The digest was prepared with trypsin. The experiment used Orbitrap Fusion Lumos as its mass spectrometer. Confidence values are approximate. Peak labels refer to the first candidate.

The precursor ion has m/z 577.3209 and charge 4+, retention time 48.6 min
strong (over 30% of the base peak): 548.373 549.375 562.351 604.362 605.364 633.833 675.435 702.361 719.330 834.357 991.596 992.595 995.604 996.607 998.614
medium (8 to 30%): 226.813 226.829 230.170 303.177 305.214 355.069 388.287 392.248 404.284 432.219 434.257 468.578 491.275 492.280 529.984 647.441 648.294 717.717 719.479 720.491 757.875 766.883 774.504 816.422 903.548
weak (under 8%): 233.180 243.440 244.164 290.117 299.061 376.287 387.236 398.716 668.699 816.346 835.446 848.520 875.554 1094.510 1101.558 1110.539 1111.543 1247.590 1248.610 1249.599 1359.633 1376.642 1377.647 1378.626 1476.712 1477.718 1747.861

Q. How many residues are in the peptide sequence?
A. The peptide has 15 residues.

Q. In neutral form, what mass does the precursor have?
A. With 1.00728 as the proton mass, (m/z − 1.00728) × 4 = 2305.254 Da.

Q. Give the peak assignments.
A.
y2: 303.177
whole tag: 305.214
a1: 376.287
b1: 404.284
y3: 432.219
y9+++: 468.578
b9+++: 529.984
b3: 562.351
y8++: 633.833
a4: 647.441
y5: 648.294
b13+++: 668.699
b4: 675.435
y9++: 702.361
y6: 719.330
y10-H2O++: 757.875
y10++: 766.883
b5: 774.504
y7-H2O: 816.346
y11++: 816.422
y7: 834.357
a6: 875.554
b6: 903.548

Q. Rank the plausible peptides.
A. [TMTpro]-VTGIVEHK[TMTpro]DATDEQR
Certainty: 99%

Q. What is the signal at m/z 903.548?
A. The signal at m/z 903.548 is annotated b6: the first 6 residues (VTGIVE), charge 1+.

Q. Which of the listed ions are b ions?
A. b1, b3, b4, b5, b6, b9 and b13.

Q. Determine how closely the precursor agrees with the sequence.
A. Theoretical m/z 577.3204; mass error +0.9 ppm.